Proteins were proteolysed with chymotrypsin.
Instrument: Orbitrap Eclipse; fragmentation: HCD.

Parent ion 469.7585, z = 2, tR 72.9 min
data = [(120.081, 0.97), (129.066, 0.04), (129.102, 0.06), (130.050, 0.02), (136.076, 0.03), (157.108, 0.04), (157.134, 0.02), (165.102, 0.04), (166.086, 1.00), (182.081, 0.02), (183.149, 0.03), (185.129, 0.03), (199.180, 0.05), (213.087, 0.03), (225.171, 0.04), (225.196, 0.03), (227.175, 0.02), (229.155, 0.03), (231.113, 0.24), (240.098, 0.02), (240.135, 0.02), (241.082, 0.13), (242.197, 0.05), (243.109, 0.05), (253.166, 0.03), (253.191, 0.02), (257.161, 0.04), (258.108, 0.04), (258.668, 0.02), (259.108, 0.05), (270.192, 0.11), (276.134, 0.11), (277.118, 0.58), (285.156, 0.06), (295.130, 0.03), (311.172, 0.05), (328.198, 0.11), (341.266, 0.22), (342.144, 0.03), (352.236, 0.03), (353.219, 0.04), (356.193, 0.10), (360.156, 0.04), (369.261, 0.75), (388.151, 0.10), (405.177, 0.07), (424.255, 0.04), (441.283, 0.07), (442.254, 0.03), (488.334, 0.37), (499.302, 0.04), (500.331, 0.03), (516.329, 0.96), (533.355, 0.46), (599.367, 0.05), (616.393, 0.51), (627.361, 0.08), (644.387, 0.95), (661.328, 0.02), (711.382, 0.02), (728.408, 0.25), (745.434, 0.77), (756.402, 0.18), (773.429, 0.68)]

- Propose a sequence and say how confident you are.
  RIVFQEF
Assignment confidence: 0.98

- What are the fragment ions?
  166.086: y(1), 295.130: y(2), 270.192: b(2), 369.261: b(3), 516.329: b(4), 258.668: b(4)^2, 644.387: b(5), 773.429: b(6), 277.118: y(2)-H2O, 405.177: y(3)-H2O, 253.166: b(2)-NH3, 352.236: b(3)-NH3, 499.302: b(4)-NH3, 627.361: b(5)-NH3, 756.402: b(6)-NH3, 242.197: a(2), 341.266: a(3), 488.334: a(4), 616.393: a(5), 745.434: a(6), 240.098: int. QE-H2O, 258.108: int. QE, 276.134: int. FQ, 120.081: imm(F)

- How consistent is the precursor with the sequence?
  theoretical_mz=469.7584; error=+0.3 ppm.

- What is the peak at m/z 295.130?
  m/z 295.130 is labelled y(2), which refers to the last 2 residues (EF), charge 1+.